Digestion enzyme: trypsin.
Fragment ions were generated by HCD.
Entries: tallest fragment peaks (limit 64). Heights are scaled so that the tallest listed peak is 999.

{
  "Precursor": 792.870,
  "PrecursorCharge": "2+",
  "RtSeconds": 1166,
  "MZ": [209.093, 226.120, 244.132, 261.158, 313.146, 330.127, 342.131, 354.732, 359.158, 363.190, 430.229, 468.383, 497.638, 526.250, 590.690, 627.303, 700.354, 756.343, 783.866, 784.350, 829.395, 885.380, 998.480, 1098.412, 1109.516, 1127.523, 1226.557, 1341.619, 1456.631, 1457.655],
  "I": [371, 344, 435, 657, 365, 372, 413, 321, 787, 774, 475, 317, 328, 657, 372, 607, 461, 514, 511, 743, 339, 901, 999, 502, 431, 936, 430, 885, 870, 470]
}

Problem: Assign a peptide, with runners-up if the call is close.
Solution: KDDVEIEETYSEK
How sure: 0.99
Lower-ranked matches: none in contention

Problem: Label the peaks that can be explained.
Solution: 226.12 b2-H2O; 244.13 b2; 342.13 b3-NH3; 359.16 b3; 363.19 y3; 526.25 y4; 627.30 y5; 700.35 b6; 756.34 y6; 783.87 prec-H2O++; 784.35 prec-NH3++; 829.40 b7; 885.38 y7; 998.48 y8; 1109.52 y9-H2O; 1127.52 y9; 1226.56 y10; 1341.62 y11; 1456.63 y12

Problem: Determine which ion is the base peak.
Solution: mz=998.480; ion=y8; description=the last 8 residues (IEETYSEK), charge 1+

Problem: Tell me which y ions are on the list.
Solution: y3, y4, y5, y6, y7, y8, y9, y10, y11 and y12.

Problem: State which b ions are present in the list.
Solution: b2, b3, b6 and b7.

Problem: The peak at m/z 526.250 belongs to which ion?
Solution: The identity of the m/z 526.250 peak is y4: the last 4 residues (YSEK), charge 1+.